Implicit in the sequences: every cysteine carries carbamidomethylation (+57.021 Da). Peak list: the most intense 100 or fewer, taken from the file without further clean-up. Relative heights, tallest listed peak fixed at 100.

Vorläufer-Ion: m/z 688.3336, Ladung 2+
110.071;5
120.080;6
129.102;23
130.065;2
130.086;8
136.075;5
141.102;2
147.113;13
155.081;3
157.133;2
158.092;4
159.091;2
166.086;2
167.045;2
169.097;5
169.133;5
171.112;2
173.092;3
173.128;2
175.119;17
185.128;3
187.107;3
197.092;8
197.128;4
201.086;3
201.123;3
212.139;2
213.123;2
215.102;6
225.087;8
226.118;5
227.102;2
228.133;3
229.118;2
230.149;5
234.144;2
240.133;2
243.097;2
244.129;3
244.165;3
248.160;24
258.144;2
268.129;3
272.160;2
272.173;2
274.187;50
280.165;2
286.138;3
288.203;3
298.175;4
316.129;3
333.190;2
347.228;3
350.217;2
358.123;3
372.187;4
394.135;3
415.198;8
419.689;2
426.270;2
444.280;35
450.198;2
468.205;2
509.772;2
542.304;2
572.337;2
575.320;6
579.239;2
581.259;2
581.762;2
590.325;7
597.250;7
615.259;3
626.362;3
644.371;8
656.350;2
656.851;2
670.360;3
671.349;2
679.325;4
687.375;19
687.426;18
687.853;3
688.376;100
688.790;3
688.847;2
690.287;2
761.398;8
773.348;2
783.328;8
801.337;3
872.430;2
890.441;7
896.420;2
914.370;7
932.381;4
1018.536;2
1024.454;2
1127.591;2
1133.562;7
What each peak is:
147.11 y(1) +K
248.16 y(2) +T
347.23 y(3) +V
444.28 y(4) +P
575.32 y(5) +M
761.40 y(6) +W
890.44 y(7) +E
1018.54 y(8) +K
509.77 y(8)²⁺
1133.56 y(9) +D
243.10 b(2) +(ac)-AE
358.12 b(3) +D
615.26 b(5) +KE
801.34 b(6) +W
932.38 b(7) +M
129.10 y(1)-H2O
130.09 y(1)-NH3
230.15 y(2)-H2O
426.27 y(4)-H2O
872.43 y(7)-H2O
225.09 b(2)-H2O
468.21 b(4)-H2O
597.25 b(5)-H2O
783.33 b(6)-H2O
914.37 b(7)-H2O
215.10 a(2)
773.35 a(6)
679.33 parent-H2O²⁺
280.17 int PVT-H2O
298.18 int PVT
159.09 immonium W
Suggested sequence: (ac)-AEDKEWMPVTK
P(correct): 99%
Other possibilities: n/a
Calculated mass: 1374.6490 Da
Precursor error: +2.7 ppm
Matched intensity: 35%
Bonds covered: 9 of 10
Protein: Small ribosomal subunit protein uS5 (RPS2, P15880)
Location: 55-65
Residues the ladder does not order: A1-E2

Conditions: Species of origin: Homo sapiens. Sample details: clinical group: histologically normal; time: adult; material: testis; extract: SDS-PAGE gel protein fractionation; method: gel fractionation, LTQ Orbitrap Elite; fraction: 18. Digest: trypsin. The technique used to fragment the peptides was HCD.